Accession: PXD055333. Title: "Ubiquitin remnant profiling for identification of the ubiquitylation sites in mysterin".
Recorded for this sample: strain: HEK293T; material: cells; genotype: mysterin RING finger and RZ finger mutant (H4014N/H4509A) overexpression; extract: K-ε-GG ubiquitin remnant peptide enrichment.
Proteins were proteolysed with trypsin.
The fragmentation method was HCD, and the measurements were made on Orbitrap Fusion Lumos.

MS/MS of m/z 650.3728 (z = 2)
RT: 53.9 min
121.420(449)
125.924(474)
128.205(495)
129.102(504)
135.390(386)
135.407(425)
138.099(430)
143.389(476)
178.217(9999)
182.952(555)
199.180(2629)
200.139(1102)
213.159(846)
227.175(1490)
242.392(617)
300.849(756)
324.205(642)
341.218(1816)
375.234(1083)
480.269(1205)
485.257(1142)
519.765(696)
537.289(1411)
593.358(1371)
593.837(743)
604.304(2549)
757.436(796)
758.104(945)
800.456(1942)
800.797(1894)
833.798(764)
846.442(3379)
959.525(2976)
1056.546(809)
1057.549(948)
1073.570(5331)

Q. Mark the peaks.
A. 199.180 a2+, 227.175 b2+, 341.218 b3+, 375.234 y3+, 480.269 y7++, 537.289 y8++, 604.304 y5+, 846.442 y6+, 959.525 y7+, 1056.546 y8-NH3+, 1057.549 y8-NH3+ 13C, 1073.570 y8+

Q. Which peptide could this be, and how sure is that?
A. LLNLK[GG]NDSLR
Chance of being right: 0.99

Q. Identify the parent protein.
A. Translin (TSN, Q15631), residues 183 to 192.

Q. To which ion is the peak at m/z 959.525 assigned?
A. The peak at m/z 959.525 belongs to y7+, i.e. the last 7 residues (LKNDSLR), charge 1+.

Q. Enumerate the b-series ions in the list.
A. b2 and b3.